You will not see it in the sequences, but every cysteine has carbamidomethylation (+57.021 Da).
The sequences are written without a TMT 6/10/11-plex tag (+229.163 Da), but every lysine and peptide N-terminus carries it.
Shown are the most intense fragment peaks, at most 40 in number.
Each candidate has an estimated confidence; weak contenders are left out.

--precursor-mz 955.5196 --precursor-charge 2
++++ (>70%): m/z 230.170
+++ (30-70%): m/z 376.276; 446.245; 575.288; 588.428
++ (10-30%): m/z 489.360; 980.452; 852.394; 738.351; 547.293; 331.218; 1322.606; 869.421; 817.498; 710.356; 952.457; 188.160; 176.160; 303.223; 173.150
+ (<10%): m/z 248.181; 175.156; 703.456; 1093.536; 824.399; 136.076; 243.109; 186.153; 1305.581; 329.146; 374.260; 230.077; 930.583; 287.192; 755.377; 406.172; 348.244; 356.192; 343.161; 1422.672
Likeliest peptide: TDEYNQINDVIK
How sure: 99%
Mods: only the fixed ones
Share of listed intensity explained: 87%
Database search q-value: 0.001
Taxon: Plasmodium falciparum
Neutral mass: 1909.025 Da
Order taken from the database: none
Annotation:
Y immonium 136.076
int. ND 230.077
cleaved tag 230.170
int. NQ 243.109
a1 303.223
int. NDV 329.146
b1 331.218
int. IND 343.161
int. NQI 356.192
y1 376.276
int. YNQ 406.172
b2 446.245
y2 489.360
a3 547.293
b3 575.288
y3 588.428
y4 703.456
a4 710.356
b4 738.351
y5 817.498
a5 824.399
b5 852.394
y6 930.583
a6 952.457
b6 980.452
b7 1093.536
b9-NH3 1305.581
b9 1322.606

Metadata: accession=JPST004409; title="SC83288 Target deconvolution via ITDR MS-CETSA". The sample is from Plasmodium falciparum. Conditions of this sample: run type: fraction series; material: live cells; treatment: SC83288 dose series and vehicle (DMSO); thermal challenge temperature: 37 °C; TMT channels: 10-point SC83288 concentration range and DMSO; fraction: 8. Digestion: trypsin. MS instrument: Q Exactive | fragmentation: HCD.